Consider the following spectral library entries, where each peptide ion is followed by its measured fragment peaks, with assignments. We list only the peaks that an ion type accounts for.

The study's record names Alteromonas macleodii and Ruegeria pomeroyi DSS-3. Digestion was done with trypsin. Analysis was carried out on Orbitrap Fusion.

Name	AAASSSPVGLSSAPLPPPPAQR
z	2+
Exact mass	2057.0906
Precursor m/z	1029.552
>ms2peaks
169.133 38 "int PV-28"
175.119 68 "y1"
197.128 32 "int PV"
212.103 14 "int AAS-18"
214.119 31 "b3"
230.113 28 "int AAS"
254.150 43 "int PVG"
256.129 29 "int SAP"
283.140 30 "b4-18"
301.150 61 "b4"
367.233 49 "int PVGL"
370.171 59 "b5-18"
454.267 51 "int PVGLS"
457.204 64 "b6-18"
471.266 62 "y4"
551.294 36 "y5-17"
568.321 144 "y5"
648.347 28 "y6-17"
665.372 236 "y6"
671.341 29 "b8"
728.361 30 "b9"
745.401 95 "y7-17"
762.424 999 "y7"
792.449 25 "y16(2+)"
792.950 31 "y16(2+) isotope"
823.435 35 "b10-18"
841.438 46 "b10"
875.506 26 "y8"
972.561 704 "y9"
1043.600 130 "y10"
1068.532 39 "b13-18"
1086.546 25 "b13"
1130.627 135 "y11"
1217.663 403 "y12"
1330.745 78 "y13"
1387.770 245 "y14"
1486.843 27 "y15"
1583.887 337 "y16"
1670.922 46 "y17"
1757.966 14 "y18"
Probability: 99%

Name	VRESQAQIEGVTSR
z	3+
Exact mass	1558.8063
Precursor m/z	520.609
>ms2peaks
158.092 76 "y1-17"
171.076 31 "int TS-18"
175.119 235 "y1"
187.071 35 "int EG"
189.087 34 "int TS"
200.103 114 "int QA"
215.139 57 "int IE-28"
239.150 94 "b2-17"
240.134 106 "int GVT-18"
243.133 65 "int IE"
245.124 80 "y2-17"
256.177 58 "b2"
258.145 31 "int GVT"
262.151 127 "y2"
291.653 73 "b5-18(2+)"
292.147 41 "b5-17(2+)"
300.154 40 "int IEG"
300.659 121 "b5(2+)"
327.171 47 "b6-18(2+)"
327.664 82 "b6-17(2+)"
336.177 159 "b6(2+)"
346.172 111 "y3-17"
363.198 309 "y3"
385.219 39 "b3"
391.693 36 "b7-17(2+)"
400.206 56 "b7(2+)"
436.236 42 "y8-18(2+)"
462.267 112 "y4"
472.252 106 "b4"
502.263 34 "y5-17"
572.318 97 "a5"
600.309 571 "b5"
630.320 184 "y6-18"
643.352 237 "a6"
648.330 999 "y6"
654.320 85 "b6-17"
671.346 442 "b6"
761.414 547 "y7"
771.410 227 "a7"
782.376 38 "b7-17"
799.405 825 "b7"
884.494 108 "a8"
889.475 62 "y8"
912.487 75 "b8"
Probability: 99%

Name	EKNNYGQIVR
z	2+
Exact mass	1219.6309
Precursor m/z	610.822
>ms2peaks
158.092 65 "y1-17"
175.119 416 "y1"
186.087 65 "int GQ"
229.094 61 "int NN"
240.134 635 "b2-18"
257.161 74 "y2-17"
258.144 61 "b2"
274.187 165 "y2"
299.172 39 "int GQI"
349.151 22 "int YGQ"
354.178 84 "b3-18"
372.189 90 "b3"
387.270 150 "y3"
392.157 44 "int NNY"
468.222 61 "b4-18"
469.208 40 "b4-17"
515.329 87 "y4"
537.785 39 "y9-17(2+)"
546.300 105 "y9(2+)"
555.325 59 "y5-17"
572.351 918 "y5"
601.818 118 "precursor-18(2+)"
602.318 129 "precursor-18(2+) isotope"
735.413 476 "y6"
832.431 96 "y7-17"
849.456 510 "y7"
946.473 139 "y8-17"
947.463 75 "b8"
963.500 999 "y8"
Probability: 99%